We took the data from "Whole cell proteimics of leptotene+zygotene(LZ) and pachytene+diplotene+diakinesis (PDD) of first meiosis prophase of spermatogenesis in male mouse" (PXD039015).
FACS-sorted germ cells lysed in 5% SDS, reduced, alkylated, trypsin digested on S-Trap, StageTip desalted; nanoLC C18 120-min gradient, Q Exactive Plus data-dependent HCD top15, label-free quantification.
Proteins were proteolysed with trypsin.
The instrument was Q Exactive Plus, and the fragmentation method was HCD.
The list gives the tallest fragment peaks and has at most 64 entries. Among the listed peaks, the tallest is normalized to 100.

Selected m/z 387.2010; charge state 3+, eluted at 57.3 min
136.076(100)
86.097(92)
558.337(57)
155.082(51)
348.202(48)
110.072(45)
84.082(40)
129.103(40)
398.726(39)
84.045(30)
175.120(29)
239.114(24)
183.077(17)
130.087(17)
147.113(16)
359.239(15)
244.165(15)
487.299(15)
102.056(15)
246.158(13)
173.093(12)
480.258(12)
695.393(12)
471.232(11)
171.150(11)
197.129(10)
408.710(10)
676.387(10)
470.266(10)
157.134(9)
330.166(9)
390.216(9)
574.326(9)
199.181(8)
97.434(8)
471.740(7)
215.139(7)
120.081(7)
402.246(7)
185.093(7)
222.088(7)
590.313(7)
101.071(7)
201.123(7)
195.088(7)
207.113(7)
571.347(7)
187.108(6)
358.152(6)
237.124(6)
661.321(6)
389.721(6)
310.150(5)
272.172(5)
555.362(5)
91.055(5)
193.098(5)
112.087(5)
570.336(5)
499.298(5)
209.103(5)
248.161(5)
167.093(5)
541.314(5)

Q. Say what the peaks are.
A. y1 +R (175.12), y2 +A (246.16), y3 +I (359.24), y4 +Q (487.30), y5 +A (558.34), y6 +H (695.39), y6(2+) (348.20), y7(2+) +T (398.73), y8(2+) +Y (480.26), y5-NH3 (541.31), y7-H2O(2+) (389.72), y7-NH3(2+) (390.22), y8-NH3(2+) (471.74), b2-H2O (183.08), a1 (102.06), a2 (173.09), int(HA) (209.10), int(TH) (239.11), int(THA) (310.15), immonium E-H2O (84.05), immonium L/I (86.10), immonium Q (101.07), immonium H (110.07), immonium R-NH3 (112.09), immonium Y (136.08)

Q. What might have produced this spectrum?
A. EAYTHAQIAR - 99%

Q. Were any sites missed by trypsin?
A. No missed cleavages.